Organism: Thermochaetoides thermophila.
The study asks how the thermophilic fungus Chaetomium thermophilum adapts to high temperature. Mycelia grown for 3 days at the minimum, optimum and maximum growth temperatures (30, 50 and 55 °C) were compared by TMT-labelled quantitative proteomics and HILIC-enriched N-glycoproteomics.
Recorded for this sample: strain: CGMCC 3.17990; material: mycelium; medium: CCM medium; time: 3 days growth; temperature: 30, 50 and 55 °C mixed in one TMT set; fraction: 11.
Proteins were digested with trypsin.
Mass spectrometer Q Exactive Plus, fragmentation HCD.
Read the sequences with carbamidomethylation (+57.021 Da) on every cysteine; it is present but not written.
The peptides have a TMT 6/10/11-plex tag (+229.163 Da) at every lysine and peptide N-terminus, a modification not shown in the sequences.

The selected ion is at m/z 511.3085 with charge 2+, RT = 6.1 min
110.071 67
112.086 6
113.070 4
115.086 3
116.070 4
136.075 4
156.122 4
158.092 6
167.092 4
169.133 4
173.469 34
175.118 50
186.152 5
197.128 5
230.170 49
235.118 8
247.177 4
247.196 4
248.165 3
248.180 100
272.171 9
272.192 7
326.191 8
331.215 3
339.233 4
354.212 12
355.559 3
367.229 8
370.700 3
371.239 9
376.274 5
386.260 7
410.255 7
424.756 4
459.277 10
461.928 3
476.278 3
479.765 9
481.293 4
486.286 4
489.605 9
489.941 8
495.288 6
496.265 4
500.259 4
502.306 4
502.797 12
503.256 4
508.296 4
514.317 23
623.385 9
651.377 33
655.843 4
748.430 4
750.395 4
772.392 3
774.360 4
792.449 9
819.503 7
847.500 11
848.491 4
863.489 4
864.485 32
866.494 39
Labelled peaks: 110.071 -> imm H, 175.118 -> y1, 230.170 -> tag ion, 651.377 -> b4, 514.317 -> b3, 354.212 -> y3-NH3, 502.797 -> prec-NH3^2, 847.500 -> b6, 623.385 -> a4, 371.239 -> y3, 326.191 -> b4^2, 386.260 -> b2, 819.503 -> a6, 158.092 -> y1-NH3, 112.086 -> imm R-NH3, 508.296 -> y4, 502.306 -> prec-H2O^2, 748.430 -> b5
Call: GVQHPVR [95%]
Modified residues: only the fixed ones; Molecular formula: C42[13C]4H77N14[15N]O11; Bonds covered: 5 of 6; Source protein: Vacuolar protein sorting-associated protein 35 (CTHT_0035730, G0S709); Taxon: Chaetomium thermophilum; Residues whose order the peaks leave open: G1-V2